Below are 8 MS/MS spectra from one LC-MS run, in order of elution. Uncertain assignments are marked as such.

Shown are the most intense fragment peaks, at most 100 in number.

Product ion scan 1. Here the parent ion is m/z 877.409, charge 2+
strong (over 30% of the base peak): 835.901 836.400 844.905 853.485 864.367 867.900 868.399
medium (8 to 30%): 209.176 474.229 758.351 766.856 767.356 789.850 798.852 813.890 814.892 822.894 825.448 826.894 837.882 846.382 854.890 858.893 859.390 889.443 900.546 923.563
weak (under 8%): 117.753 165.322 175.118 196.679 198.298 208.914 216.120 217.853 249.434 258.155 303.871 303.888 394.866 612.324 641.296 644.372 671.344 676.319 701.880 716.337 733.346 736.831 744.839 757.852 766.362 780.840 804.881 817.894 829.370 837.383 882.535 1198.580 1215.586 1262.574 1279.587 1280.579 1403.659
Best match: TRTDSTSDGRPAWM[Oxidation]R via the M+1 peak
Confidence: toss-up
Ions assigned:
- 175.118: y(1)+ +R
- 676.319: y(5)+
- 889.443: y(7)+ +GR
- 1279.587: y(11)+
- 258.155: b(2)+ +TR
- 474.229: b(4)+ +TD
- 864.367: b(8)+
- 716.337: b(13)++
- 789.850: b(14)++ +M[Oxidation]
- 612.324: y(5)-CH4SO+
- 825.448: y(7)-CH4SO+
- 1215.586: y(11)-CH4SO+
- 780.840: b(14)-H2O++
- 844.905: precursor-CH4SO++
- 867.900: precursor-H2O++
- 868.399: precursor-NH3++
- 1280.579: y(11)+ 13C

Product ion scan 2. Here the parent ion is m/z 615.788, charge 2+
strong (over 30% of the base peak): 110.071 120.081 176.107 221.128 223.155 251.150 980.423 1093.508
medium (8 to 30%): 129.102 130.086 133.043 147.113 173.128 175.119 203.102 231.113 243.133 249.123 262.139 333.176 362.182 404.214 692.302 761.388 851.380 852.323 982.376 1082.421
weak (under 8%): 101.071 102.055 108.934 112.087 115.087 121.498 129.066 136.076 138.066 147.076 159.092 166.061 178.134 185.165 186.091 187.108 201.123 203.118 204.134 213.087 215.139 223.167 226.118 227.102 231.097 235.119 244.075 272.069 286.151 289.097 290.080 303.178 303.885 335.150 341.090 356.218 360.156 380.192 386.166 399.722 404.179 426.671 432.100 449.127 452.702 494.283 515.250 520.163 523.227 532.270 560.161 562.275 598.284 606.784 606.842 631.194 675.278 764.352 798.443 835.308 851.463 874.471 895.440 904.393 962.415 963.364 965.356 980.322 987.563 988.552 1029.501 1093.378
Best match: HLESW[Oxidation]C[Carbamidomethyl]VQR
Confidence: very likely
Ions assigned:
- 175.119: y(1)+ +R
- 303.178: y(2)+ +Q
- 562.275: y(4)+ +C[Carbamidomethyl]V
- 764.352: y(5)+ +W[Oxidation]
- 851.380: y(6)+ +S
- 980.423: y(7)+ +E
- 1093.508: y(8)+ +L
- 251.150: b(2)+ +HL
- 380.192: b(3)+ +E
- 335.150: b(5)++ +SW[Oxidation]
- 286.151: y(2)-NH3+
- 962.415: y(7)-H2O+
- 362.182: b(3)-H2O+
- 223.155: a(2)+
- 606.784: precursor-H2O++
- 215.139: LE-CO internal
- 243.133: LE internal
- 101.071: Imm-Q
- 102.055: Imm-E
- 110.071: Imm-H
- 112.087: Imm-R-NH3
- 133.043: Imm-C(cam)
- 159.092: Imm-W

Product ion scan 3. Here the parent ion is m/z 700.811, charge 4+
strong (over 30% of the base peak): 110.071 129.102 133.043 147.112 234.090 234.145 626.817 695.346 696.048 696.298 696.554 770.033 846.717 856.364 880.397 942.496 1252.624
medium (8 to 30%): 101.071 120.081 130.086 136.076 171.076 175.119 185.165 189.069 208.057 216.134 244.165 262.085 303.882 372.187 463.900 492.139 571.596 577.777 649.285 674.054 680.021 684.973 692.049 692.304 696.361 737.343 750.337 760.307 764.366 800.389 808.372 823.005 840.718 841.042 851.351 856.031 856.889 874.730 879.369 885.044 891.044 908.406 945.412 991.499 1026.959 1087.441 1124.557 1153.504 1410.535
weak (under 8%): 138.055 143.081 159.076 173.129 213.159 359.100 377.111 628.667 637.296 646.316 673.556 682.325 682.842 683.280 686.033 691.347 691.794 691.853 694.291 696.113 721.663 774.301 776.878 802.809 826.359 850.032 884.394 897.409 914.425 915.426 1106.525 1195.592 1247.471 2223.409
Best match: C[Carbamidomethyl]TDDVRPQDC[Carbamidomethyl]YHGAGEQYRGTVSK via the M+1 peak
Confidence: near certain
Ions assigned:
- 147.112: y(1)+ +K
- 234.145: y(2)+ +S
- 1124.557: y(10)+
- 1195.592: y(11)+ +A
- 1252.624: y(12)+ +G
- 626.817: y(12)++
- 695.346: y(13)++ +H
- 463.900: y(13)+++
- 776.878: y(14)++ +Y
- 856.889: y(15)++ +C[Carbamidomethyl]
- 571.596: y(15)+++
- 1026.959: y(18)++ +PQD
- 684.973: y(18)+++
- 770.033: y(20)+++ +VR
- 808.372: y(21)+++ +D
- 846.717: y(22)+++ +D
- 880.397: y(23)+++ +T
- 262.085: b(2)+ +C[Carbamidomethyl]T
- 377.111: b(3)+ +D
- 492.139: b(4)+ +D
- 1087.441: b(9)+
- 1247.471: b(10)+ +C[Carbamidomethyl]
- 1410.535: b(11)+ +Y
- 774.301: b(12)++ +H
- 802.809: b(13)++ +G
- 823.005: b(21)+++
- 856.031: b(22)+++ +V
- 885.044: b(23)+++ +S
- 129.102: y(1)-H2O+
- 130.086: y(1)-NH3+
- 216.134: y(2)-H2O+
- 359.100: b(3)-H2O+
- 133.043: a(1)+
- 234.090: a(2)+
- 696.048: precursor-H2O++++
- 696.298: precursor-NH3++++
- 159.076: GT internal
- 101.071: Imm-Q
- 110.071: Imm-H
- 136.076: Imm-Y
- 696.554: precursor-NH3++++ 13C
- 856.364: b(22)+++ 13C

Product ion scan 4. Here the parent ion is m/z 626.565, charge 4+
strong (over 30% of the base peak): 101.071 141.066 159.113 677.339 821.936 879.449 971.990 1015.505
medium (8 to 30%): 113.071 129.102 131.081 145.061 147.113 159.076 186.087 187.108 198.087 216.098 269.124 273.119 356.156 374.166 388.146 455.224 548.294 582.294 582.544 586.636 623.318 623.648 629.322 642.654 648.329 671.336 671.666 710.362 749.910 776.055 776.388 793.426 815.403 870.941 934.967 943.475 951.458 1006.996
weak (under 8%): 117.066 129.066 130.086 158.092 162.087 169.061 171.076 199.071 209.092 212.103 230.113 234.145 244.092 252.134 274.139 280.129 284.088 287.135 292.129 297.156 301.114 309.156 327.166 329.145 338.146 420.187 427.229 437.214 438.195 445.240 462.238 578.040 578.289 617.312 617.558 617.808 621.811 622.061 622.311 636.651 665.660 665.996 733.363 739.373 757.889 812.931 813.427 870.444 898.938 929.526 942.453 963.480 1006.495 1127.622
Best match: GTQSVSGQDGSSQRPTPTRIPMSK via the M+1 peak
Confidence: near certain
Ions assigned:
- 147.113: y(1)+ +K
- 234.145: y(2)+ +S
- 462.238: y(4)+ +PM
- 929.526: y(8)+
- 1127.622: y(10)+ +PT
- 749.910: y(13)++ +SQR
- 793.426: y(14)++ +S
- 821.936: y(15)++ +G
- 548.294: y(15)+++
- 879.449: y(16)++ +D
- 586.636: y(16)+++
- 943.475: y(17)++ +Q
- 629.322: y(17)+++
- 971.990: y(18)++ +G
- 648.329: y(18)+++
- 1015.505: y(19)++ +S
- 677.339: y(19)+++
- 710.362: y(20)+++ +V
- 739.373: y(21)+++ +S
- 159.076: b(2)+ +GT
- 287.135: b(3)+ +Q
- 374.166: b(4)+ +S
- 129.102: y(1)-H2O+
- 130.086: y(1)-NH3+
- 812.931: y(15)-H2O++
- 813.427: y(15)-NH3++
- 870.444: y(16)-H2O++
- 870.941: y(16)-NH3++
- 934.967: y(17)-NH3++
- 963.480: y(18)-NH3++
- 1006.495: y(19)-H2O++
- 1006.996: y(19)-NH3++
- 141.066: b(2)-H2O+
- 269.124: b(3)-H2O+
- 356.156: b(4)-H2O+
- 455.224: b(5)-H2O+
- 131.081: a(2)+
- 621.811: precursor-H2O++++
- 622.061: precursor-NH3++++
- 117.066: SG-CO internal
- 145.061: SG internal
- 158.092: GQ-CO internal
- 159.113: SV-CO internal
- 186.087: GQ internal
- 187.108: SV internal
- 198.087: QS-H2O internal
- 212.103: TQ-H2O internal
- 216.098: QS internal
- 230.113: TQ internal
- 244.092: QD internal
- 273.119: SGQ internal
- 274.139: SVS internal
- 301.114: GQD internal
- 388.146: SGQD internal
- 101.071: Imm-Q
- 622.311: precursor-NH3++++ 13C

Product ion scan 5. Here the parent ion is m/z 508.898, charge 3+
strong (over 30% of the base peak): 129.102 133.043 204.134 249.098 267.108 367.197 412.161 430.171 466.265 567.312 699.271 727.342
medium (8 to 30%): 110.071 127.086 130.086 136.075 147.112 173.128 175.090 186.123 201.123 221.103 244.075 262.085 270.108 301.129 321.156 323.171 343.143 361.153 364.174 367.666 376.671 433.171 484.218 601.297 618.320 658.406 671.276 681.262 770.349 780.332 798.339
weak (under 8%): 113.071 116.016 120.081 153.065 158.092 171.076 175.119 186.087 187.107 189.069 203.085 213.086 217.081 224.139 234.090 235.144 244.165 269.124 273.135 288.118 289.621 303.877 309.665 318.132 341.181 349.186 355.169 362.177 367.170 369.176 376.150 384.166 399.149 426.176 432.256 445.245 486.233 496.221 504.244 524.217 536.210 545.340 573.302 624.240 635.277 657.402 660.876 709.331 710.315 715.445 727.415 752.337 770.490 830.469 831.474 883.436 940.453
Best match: EHYPN[Deamidated]GVC[Carbamidomethyl]TVYGK
Confidence: very likely
Ions assigned:
- 147.112: y(1)+ +K
- 204.134: y(2)+ +G
- 367.197: y(3)+ +Y
- 466.265: y(4)+ +V
- 567.312: y(5)+ +T
- 727.342: y(6)+ +C[Carbamidomethyl]
- 364.174: y(6)++
- 883.436: y(8)+ +GV
- 267.108: b(2)+ +EH
- 430.171: b(3)+ +Y
- 699.271: b(6)+ +PN[Deamidated]G
- 798.339: b(7)+ +V
- 129.102: y(1)-H2O+
- 130.086: y(1)-NH3+
- 186.123: y(2)-H2O+
- 187.107: y(2)-NH3+
- 349.186: y(3)-H2O+
- 709.331: y(6)-H2O+
- 710.315: y(6)-NH3+
- 355.169: y(6)-H2O++
- 249.098: b(2)-H2O+
- 412.161: b(3)-H2O+
- 624.240: b(5)-H2O+
- 681.262: b(6)-H2O+
- 780.332: b(7)-H2O+
- 671.276: a(6)+
- 770.349: a(7)+
- 173.128: TV-CO internal
- 201.123: TV internal
- 213.086: PN[Deamidated] internal
- 234.090: C[Carbamidomethyl]T-CO internal
- 244.075: C[Carbamidomethyl]T-H2O internal
- 262.085: C[Carbamidomethyl]T internal
- 270.108: PN[Deamidated]G internal
- 273.135: HY-CO internal
- 301.129: HY internal
- 343.143: VC[Carbamidomethyl]T-H2O internal
- 361.153: VC[Carbamidomethyl]T internal
- 369.176: PN[Deamidated]GV internal
- 376.150: YPN[Deamidated] internal
- 433.171: YPN[Deamidated]G internal
- 524.217: C[Carbamidomethyl]TVY internal
- 110.071: Imm-H
- 133.043: Imm-C(cam)
- 136.075: Imm-Y

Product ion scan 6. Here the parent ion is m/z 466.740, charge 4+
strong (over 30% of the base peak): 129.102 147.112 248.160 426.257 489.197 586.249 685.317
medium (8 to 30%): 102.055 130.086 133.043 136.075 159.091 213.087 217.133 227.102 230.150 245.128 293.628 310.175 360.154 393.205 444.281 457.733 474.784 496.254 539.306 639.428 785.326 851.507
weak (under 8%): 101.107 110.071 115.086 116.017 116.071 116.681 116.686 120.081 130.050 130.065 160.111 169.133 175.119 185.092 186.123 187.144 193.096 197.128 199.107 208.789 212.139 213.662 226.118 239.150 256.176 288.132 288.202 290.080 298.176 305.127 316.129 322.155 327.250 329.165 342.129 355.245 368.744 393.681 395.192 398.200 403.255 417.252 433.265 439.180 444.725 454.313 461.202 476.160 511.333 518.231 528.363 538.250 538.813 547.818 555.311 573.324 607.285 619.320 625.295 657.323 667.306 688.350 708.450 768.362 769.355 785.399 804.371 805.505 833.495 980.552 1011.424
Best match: VRVVGKPDPEC[Carbamidomethyl]EWYK via the M+2 peak
Confidence: near certain
Ions assigned:
- 147.112: y(1)+ +K
- 310.175: y(2)+ +Y
- 496.254: y(3)+ +W
- 625.295: y(4)+ +E
- 785.326: y(5)+ +C[Carbamidomethyl]
- 1011.424: y(7)+ +PE
- 256.176: b(2)+ +VR
- 355.245: b(3)+ +V
- 454.313: b(4)+ +V
- 511.333: b(5)+ +G
- 639.428: b(6)+ +K
- 368.744: b(7)++ +P
- 851.507: b(8)+ +D
- 426.257: b(8)++
- 474.784: b(9)++ +P
- 539.306: b(10)++ +E
- 619.320: b(11)++ +C[Carbamidomethyl]
- 129.102: y(1)-H2O+
- 130.086: y(1)-NH3+
- 607.285: y(4)-H2O+
- 239.150: b(2)-NH3+
- 120.081: b(2)-NH3++
- 833.495: b(8)-H2O+
- 417.252: b(8)-H2O++
- 768.362: b(13)-NH3++
- 327.250: a(3)+
- 342.129: DPE internal
- 398.200: GKPD internal
- 439.180: PDPE internal
- 476.160: C[Carbamidomethyl]EW internal
- 101.107: Imm-K
- 102.055: Imm-E
- 133.043: Imm-C(cam)
- 136.075: Imm-Y
- 159.091: Imm-W

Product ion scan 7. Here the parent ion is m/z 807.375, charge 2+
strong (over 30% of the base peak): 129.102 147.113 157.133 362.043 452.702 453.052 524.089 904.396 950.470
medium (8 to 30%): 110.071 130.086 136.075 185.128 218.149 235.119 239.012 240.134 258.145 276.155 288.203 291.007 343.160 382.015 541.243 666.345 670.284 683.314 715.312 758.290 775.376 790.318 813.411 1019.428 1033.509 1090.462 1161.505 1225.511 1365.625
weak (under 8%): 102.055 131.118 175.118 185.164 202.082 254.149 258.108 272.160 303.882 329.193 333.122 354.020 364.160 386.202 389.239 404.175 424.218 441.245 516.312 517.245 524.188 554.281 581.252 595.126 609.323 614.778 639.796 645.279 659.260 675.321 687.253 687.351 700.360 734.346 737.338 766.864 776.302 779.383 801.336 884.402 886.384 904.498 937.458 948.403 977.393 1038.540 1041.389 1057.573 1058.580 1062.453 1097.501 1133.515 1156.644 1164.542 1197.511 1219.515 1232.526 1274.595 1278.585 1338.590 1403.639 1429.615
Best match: ALSNMM[Oxidation]HFGGYIQ[Deamidated]K
Confidence: near certain
Ions assigned:
- 147.113: y(1)+ +K
- 276.155: y(2)+ +Q[Deamidated]
- 389.239: y(3)+ +I
- 609.323: y(5)+ +GY
- 666.345: y(6)+ +G
- 813.411: y(7)+ +F
- 950.470: y(8)+ +H
- 1097.501: y(9)+ +M[Oxidation]
- 614.778: y(10)++ +M
- 1429.615: y(12)+ +SN
- 715.312: y(12)++
- 185.128: b(2)+ +AL
- 272.160: b(3)+ +S
- 386.202: b(4)+ +N
- 517.245: b(5)+ +M
- 801.336: b(7)+ +M[Oxidation]H
- 948.403: b(8)+ +F
- 1062.453: b(10)+ +GG
- 1225.511: b(11)+ +Y
- 1338.590: b(12)+ +I
- 129.102: y(1)-H2O+
- 130.086: y(1)-NH3+
- 258.145: y(2)-H2O+
- 1033.509: y(9)-CH4SO+
- 1164.542: y(10)-CH4SO+
- 1278.585: y(11)-CH4SO+
- 1365.625: y(12)-CH4SO+
- 683.314: y(12)-CH4SO++
- 254.149: b(3)-H2O+
- 737.338: b(7)-CH4SO+
- 884.402: b(8)-CH4SO+
- 1161.505: b(11)-CH4SO+
- 1274.595: b(12)-CH4SO+
- 1403.639: b(13)-CH4SO+
- 157.133: a(2)+
- 1197.511: a(11)+
- 775.376: precursor-CH4SO++
- 333.122: SNM internal
- 110.071: Imm-H
- 136.075: Imm-Y

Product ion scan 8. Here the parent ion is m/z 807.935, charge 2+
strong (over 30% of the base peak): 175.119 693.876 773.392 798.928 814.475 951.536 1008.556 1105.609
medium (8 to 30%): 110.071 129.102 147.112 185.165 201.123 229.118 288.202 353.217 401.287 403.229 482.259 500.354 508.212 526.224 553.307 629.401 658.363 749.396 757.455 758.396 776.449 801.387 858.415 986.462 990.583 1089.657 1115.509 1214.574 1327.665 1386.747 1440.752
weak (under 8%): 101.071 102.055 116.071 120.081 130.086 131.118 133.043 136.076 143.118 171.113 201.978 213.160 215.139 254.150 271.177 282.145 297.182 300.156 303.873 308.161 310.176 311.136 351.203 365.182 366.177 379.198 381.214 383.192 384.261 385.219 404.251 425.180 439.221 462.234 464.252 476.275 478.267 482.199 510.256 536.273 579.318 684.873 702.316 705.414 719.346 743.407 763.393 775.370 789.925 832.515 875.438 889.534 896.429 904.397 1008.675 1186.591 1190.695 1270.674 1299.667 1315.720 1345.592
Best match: VEAD[Dehydrated]IPGHGQEVLIR
Confidence: very likely
Ions assigned:
- 175.119: y(1)+ +R
- 288.202: y(2)+ +I
- 401.287: y(3)+ +L
- 500.354: y(4)+ +V
- 629.401: y(5)+ +E
- 757.455: y(6)+ +Q
- 814.475: y(7)+ +G
- 951.536: y(8)+ +H
- 476.275: y(8)++
- 1008.556: y(9)+ +G
- 1105.609: y(10)+ +P
- 553.307: y(10)++
- 1315.720: y(12)+ +D[Dehydrated]I
- 658.363: y(12)++
- 1386.747: y(13)+ +A
- 693.876: y(13)++
- 758.396: y(14)++ +E
- 229.118: b(2)+ +VE
- 300.156: b(3)+ +A
- 510.256: b(5)+ +D[Dehydrated]I
- 801.387: b(8)+ +PGH
- 858.415: b(9)+ +G
- 986.462: b(10)+ +Q
- 1115.509: b(11)+ +E
- 1214.574: b(12)+ +V
- 1327.665: b(13)+ +L
- 1440.752: b(14)+ +I
- 271.177: y(2)-NH3+
- 384.261: y(3)-NH3+
- 684.873: y(13)-H2O++
- 749.396: y(14)-H2O++
- 282.145: b(3)-H2O+
- 201.123: a(2)+
- 482.259: a(5)+
- 773.392: a(8)+
- 1186.591: a(12)+
- 1299.667: a(13)+
- 798.928: precursor-H2O++
- 185.165: VL-CO internal
- 213.160: VL internal
- 308.161: D[Dehydrated]IP internal
- 365.182: D[Dehydrated]IPG internal
- 379.198: AD[Dehydrated]IP internal
- 101.071: Imm-Q
- 102.055: Imm-E
- 110.071: Imm-H

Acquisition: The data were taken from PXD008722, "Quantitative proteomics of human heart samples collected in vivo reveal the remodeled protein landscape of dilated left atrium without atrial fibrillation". The sample was prepared from Homo sapiens. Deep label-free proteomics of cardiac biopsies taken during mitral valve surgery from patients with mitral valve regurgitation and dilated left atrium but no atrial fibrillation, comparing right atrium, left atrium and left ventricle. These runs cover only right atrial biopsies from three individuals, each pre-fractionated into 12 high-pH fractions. enzyme=trypsin. The mass spectrometer used was Q Exactive, with HCD as the fragmentation method.